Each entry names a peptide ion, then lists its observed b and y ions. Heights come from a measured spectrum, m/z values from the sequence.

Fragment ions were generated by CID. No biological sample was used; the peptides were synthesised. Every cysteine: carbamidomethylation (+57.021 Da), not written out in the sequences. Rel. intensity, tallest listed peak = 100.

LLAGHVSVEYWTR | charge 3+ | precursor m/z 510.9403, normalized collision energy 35
175.119	2	y1
227.175	14	b2
231.627	1	y3++
276.167	5	y2
296.184	1	b6++
298.213	1	b3
313.158	7	y4++
339.700	1	b7++
355.234	1	b4
377.680	2	y5++
389.235	3	b8++
427.214	1	y6++
453.756	15	b9++
462.246	12	y3
492.293	4	b5
520.264	1	y8++
535.287	7	b10++
588.793	2	y9++
591.361	1	b6
617.304	6	y10++
625.309	16	y4
628.327	3	b11++
652.823	100	y11++
678.393	3	b7
709.365	15	y12++
754.352	5	y5
777.462	3	b8
853.420	1	y6
906.504	4	b9
940.452	3	y7
1039.521	1	y8
1069.568	1	b10

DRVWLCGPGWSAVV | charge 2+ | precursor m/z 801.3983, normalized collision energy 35
272.135	1	b2
288.192	1	y3
371.204	2	b3
375.224	1	y4
444.213	1	b7++
521.250	1	b9++
557.283	7	b4
561.303	1	y5
614.290	7	b10++
618.325	1	y6
657.806	2	b11++
670.367	16	b5
693.325	25	b12++
715.377	4	y7
742.859	100	b13++
772.399	12	y8
830.398	11	b6
887.419	4	b7
932.429	8	y9
984.472	1	b8
1041.493	1	b9
1045.514	5	y10
1227.573	10	b10
1231.593	2	y11
1314.605	2	b11
1330.661	1	y12
1385.642	5	b12
1484.710	1	b13
1486.762	1	y13

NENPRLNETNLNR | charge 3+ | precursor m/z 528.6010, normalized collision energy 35
175.119	2	y1
244.093	20	b2
258.648	1	y4++
289.162	2	y2
306.148	1	b5++
309.172	1	y5++
358.136	5	b3
362.690	1	b6++
373.693	1	y6++
402.246	5	y3
419.712	1	b7++
430.715	1	y7++
455.188	3	b4
484.233	5	b8++
487.257	2	y8++
516.289	22	y4
565.307	3	y9++
591.779	3	b10++
611.290	1	b5
613.834	59	y10++
617.337	5	y5
648.321	1	b11++
670.855	100	y11++
705.342	1	b12++
724.374	1	b6
735.376	5	y12++
746.379	1	y6
838.417	1	b7
860.422	1	y7
967.459	1	b8
973.506	1	y8

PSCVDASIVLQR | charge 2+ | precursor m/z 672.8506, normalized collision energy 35
303.178	11	y2
345.123	19	b3
358.227	5	y6++
416.262	31	y3
444.191	18	b4
451.259	2	y8++
515.330	38	y4
559.218	57	b5
580.808	18	y10++
624.324	9	y11++
628.414	33	y5
630.255	15	b6
715.446	43	y6
717.287	5	b7
786.483	67	y7
830.371	7	b8
901.510	100	y8
929.440	14	b9
1000.579	44	y9
1042.524	5	b10
1160.609	25	y10
1170.582	9	b11
1247.641	11	y11

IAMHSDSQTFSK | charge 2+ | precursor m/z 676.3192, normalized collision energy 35
234.145	7	y2
316.169	1	b3
328.147	1	b6++
381.213	10	y3
435.692	1	b8++
453.228	16	b4
482.261	13	y4
486.216	1	b9++
518.738	93	y9++
540.260	8	b5
559.750	1	b10++
584.259	83	y10++
603.266	3	b11++
610.320	10	y5
619.777	56	y11++
655.287	18	b6
697.352	32	y6
742.319	3	b7
812.378	23	y7
870.377	11	b8
899.411	100	y8
971.425	8	b9
1036.469	39	y9
1118.494	14	b10
1167.510	10	y10
1205.526	10	b11
1238.547	1	y11

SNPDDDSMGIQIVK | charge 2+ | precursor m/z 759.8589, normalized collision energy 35
246.181	1	y2
299.135	1	b3
359.265	1	y3
394.739	1	y7++
414.162	1	b4
438.255	1	y8++
487.324	7	y4
529.189	1	b5
553.282	1	y10++
600.408	1	y5
644.216	1	b6
657.429	6	y6
659.321	100	y12++
716.343	1	y13++
731.248	1	b7
788.470	3	y7
862.288	4	b8
875.502	3	y8
919.310	1	b9
990.529	3	y9
1032.394	4	b10
1105.556	2	y10
1160.452	1	b11
1220.583	1	y11
1273.536	2	b12
1317.635	5	y12
1372.605	2	b13

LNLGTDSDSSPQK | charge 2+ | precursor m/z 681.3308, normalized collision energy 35
228.134	29	b2
275.171	1	y2
331.161	1	y6++
341.218	16	b3
372.224	27	y3
374.677	1	y7++
398.240	4	b4
432.191	1	y8++
459.256	17	y4
482.715	6	y9++
499.287	5	b5
511.225	1	y10++
546.288	19	y5
567.767	58	y11++
614.314	10	b6
624.789	14	y12++
661.315	11	y6
701.346	1	b7
748.347	29	y7
816.373	9	b8
863.374	45	y8
903.405	6	b9
964.422	32	y9
990.437	10	b10
1021.443	100	y10
1087.490	1	b11
1134.527	57	y11
1215.549	5	b12
1248.570	1	y12

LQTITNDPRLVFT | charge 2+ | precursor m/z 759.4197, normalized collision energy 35
242.150	8	b2
267.134	12	y2
343.198	8	b3
366.202	1	y3
424.237	1	y7++
456.282	5	b4
479.286	1	y4
481.259	1	y8++
520.280	1	b9++
531.783	1	y9++
557.329	3	b5
576.822	9	b10++
588.325	1	y10++
626.356	27	b11++
635.388	7	y5
638.848	5	y11++
671.372	4	b6
699.891	33	b12++
702.878	2	y12++
732.440	100	y6
786.399	40	b7
847.467	12	y7
883.452	1	b8
961.510	19	y8
1039.553	3	b9
1062.558	50	y9
1152.637	6	b10
1175.642	16	y10
1251.706	38	b11
1276.690	37	y11
1398.774	1	b12
1404.748	1	y12

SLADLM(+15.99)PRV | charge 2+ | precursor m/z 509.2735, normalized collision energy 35
201.123	34	b2
272.160	11	b3
274.187	1	y2
316.183	3	y5++
371.240	66	y3
373.697	1	y6++
387.187	12	b4
409.215	36	y7++
450.734	15	b8++
465.758	4	y8++
500.271	34	b5
518.276	31	y4
631.360	21	y5
647.307	31	b6
744.360	1	b7
746.387	34	y6
817.424	100	y7
900.461	1	b8

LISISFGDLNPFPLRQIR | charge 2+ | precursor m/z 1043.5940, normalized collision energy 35
314.207	1	b3
416.262	2	y3
427.292	1	b4
514.324	5	b5
570.835	3	y9++
572.363	2	y4
627.378	100	y10++
661.392	1	b6
684.891	2	y11++
685.447	3	y5
713.402	1	y12++
718.413	1	b7
782.500	3	y6
786.936	3	y13++
830.452	3	y14++
833.440	4	b8
886.994	5	y15++
929.568	3	y7
930.510	6	y16++
946.524	1	b9
956.538	2	b17++
1026.621	23	y8
1060.567	1	b10
1140.664	3	y9
1157.620	1	b11
1253.748	17	y10
1304.688	2	b12
1368.775	1	y11
1401.741	1	b13
1425.796	1	y12
1514.825	1	b14
1572.865	1	y13
1659.897	1	y14
1670.927	2	b15
1798.985	1	b16
1860.013	1	y16
1912.069	6	b17

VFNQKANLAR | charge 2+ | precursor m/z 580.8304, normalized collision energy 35
175.119	7	y1
246.156	6	y2
247.144	12	b2
272.664	1	y5++
309.174	2	b5++
359.240	7	y3
361.187	10	b3
400.741	3	y7++
401.714	1	b7++
457.762	93	y8++
458.256	93	b8++
473.283	28	y4
489.246	11	b4
493.775	2	b9++
531.296	69	y9++
544.320	100	y5
617.341	5	b5
672.415	57	y6
688.378	13	b6
800.474	31	y7
802.421	4	b7
914.517	43	y8
915.505	17	b8
986.542	10	b9
1061.585	1	y9

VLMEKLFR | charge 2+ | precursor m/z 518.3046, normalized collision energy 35
175.119	17	y1
213.160	19	b2
282.187	3	y4++
301.173	4	b5++
322.187	21	y2
344.200	9	b3
412.228	100	y6++
431.249	17	b7++
435.271	33	y3
468.770	57	y7++
473.243	18	b4
563.366	34	y4
601.338	12	b5
692.409	29	y5
714.422	15	b6
823.449	77	y6
861.490	15	b7
936.534	4	y7

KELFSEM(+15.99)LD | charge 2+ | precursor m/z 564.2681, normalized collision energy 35
247.129	26	y2
258.145	9	b2
303.168	1	b5++
367.690	1	b6++
371.229	39	b3
394.164	25	y3
441.207	33	b7++
497.749	83	b8++
518.297	100	b4
523.207	21	y4
605.329	29	b5
610.239	64	y5
734.372	32	b6
757.307	49	y6
870.391	13	y7
881.407	93	b7
994.491	33	b8
999.434	1	y8